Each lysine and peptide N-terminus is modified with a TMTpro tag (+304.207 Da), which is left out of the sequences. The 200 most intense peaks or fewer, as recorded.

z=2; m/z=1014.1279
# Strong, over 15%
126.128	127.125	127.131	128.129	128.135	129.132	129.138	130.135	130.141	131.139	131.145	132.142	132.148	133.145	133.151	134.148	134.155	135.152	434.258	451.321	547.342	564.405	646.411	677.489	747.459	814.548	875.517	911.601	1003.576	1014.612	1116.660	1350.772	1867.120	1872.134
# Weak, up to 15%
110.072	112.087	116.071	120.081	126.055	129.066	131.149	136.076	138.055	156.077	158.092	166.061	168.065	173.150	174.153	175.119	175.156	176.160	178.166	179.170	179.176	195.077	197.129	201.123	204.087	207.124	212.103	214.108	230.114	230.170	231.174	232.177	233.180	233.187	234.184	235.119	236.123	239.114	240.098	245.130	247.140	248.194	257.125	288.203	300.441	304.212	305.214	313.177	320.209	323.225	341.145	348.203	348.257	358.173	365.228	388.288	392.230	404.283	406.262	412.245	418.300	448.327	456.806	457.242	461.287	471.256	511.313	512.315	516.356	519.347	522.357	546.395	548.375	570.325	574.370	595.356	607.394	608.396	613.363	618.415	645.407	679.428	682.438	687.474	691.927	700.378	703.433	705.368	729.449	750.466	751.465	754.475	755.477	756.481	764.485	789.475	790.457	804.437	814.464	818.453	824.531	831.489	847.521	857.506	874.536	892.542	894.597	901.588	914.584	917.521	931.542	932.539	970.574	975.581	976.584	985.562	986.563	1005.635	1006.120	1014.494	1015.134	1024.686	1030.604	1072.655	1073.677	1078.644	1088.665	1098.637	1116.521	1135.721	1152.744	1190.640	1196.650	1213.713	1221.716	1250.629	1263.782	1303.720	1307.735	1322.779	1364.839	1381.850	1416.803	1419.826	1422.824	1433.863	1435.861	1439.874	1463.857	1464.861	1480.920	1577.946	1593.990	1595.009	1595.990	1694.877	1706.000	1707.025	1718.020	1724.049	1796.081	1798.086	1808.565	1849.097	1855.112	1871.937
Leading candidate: ELVTQQLPHLLK
Posterior probability: 99%
Molecular formula: C81[13C]14H161N19[15N]4O24
Backbone bonds with an ion: 11 of 11
Protein match: Protein S100-A13 (S100A13, Q99584)
Taxon: Homo sapiens
Order not fixed by the main ion series: none
Matched peaks:
451.32	y1
564.41	y2
677.49	y3
814.55	y4
911.60	y5
1024.69	y6
1152.74	y7
1381.85	y9
1480.92	y10
1593.99	y11
434.26	b1
547.34	b2
646.41	b3
747.46	b4
875.52	b5
1003.58	b6
1116.66	b7
1213.71	b8
1350.77	b9
1463.86	b10
546.40	y2-H2O
1135.72	y7-NH3
1263.78	y8-NH3
729.45	b4-H2O
857.51	b5-H2O
985.56	b6-H2O
406.26	a1
519.35	a2
618.42	a3
847.52	a5
975.58	a6
1088.67	a7
1322.78	a9
1435.86	a10
201.12	internal-VT
207.12	internal-PH-CO
212.10	internal-TQ-H2O
230.11	internal-TQ
235.12	internal-PH
257.13	internal-QQ
348.20	internal-LPH
358.17	internal-TQQ
457.24	internal-VTQQ
461.29	internal-LPHL
471.26	internal-TQQL
110.07	H immonium
305.21	intact tag
126.13	reporter
127.13	reporter
127.13	reporter
128.13	reporter
128.14	reporter
129.13	reporter
129.14	reporter
130.14	reporter
130.14	reporter
131.14	reporter
131.15	reporter
131.15	reporter
132.14	reporter
132.15	reporter
133.15	reporter
133.15	reporter
134.15	reporter
134.16	reporter
135.15	reporter
236.12	internal-PH 13C
1464.86	b10 13C

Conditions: Organism: Homo sapiens. The digestion used trypsin. Instrument | Q Exactive HF-X. The software merged each recognised isotope cluster into one peak at charge 1.